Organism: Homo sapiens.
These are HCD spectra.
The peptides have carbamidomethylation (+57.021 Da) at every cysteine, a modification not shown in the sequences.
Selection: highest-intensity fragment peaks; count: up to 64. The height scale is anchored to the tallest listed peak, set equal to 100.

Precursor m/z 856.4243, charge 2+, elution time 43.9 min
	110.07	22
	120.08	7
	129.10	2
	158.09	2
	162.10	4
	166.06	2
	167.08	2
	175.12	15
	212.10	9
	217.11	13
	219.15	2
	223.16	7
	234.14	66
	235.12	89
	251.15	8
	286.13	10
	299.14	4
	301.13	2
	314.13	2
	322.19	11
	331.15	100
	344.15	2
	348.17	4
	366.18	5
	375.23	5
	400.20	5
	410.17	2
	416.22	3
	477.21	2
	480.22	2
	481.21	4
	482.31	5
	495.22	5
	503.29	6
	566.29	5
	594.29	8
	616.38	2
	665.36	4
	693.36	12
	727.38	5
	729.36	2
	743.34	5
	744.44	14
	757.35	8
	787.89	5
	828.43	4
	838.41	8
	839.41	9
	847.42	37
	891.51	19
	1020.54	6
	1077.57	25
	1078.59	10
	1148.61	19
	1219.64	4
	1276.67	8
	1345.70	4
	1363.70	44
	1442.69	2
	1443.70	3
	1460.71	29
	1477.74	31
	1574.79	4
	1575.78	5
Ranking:
* HPNSGAAGEFGALQTVR, probability 90%
Precursor mass error: -5.7 ppm | Intensity explained: 69% | Cleavages seen: 14 of 16 | From protein: Arylsulfatase G (ARSG, Q96EG1) | Neutral mass: 1710.834 Da | Order taken from the database: G11-A12, T15-V16
Peak identities: 110.07 immonium H | 120.08 immonium F | 158.09 y1-17 | 175.12 y1 | 212.10 internal PN | 217.11 b2-18 | 235.12 b2 | 299.14 internal PNS | 331.15 b3-18 | 375.23 y3 | 503.29 y4 | 566.29 y11-17(2+) | 616.38 y5 | 744.44 y7 | 787.89 y16(2+) | 847.42 prec-18(2+) | 891.51 y8 | 1020.54 y9 | 1077.57 y10 | 1148.61 y11 | 1219.64 y12 | 1276.67 y13 | 1345.70 y14-18 | 1363.70 y14 | 1460.71 y15-17 | 1477.74 y15 | 1574.79 y16 | 1575.78 y16 M+1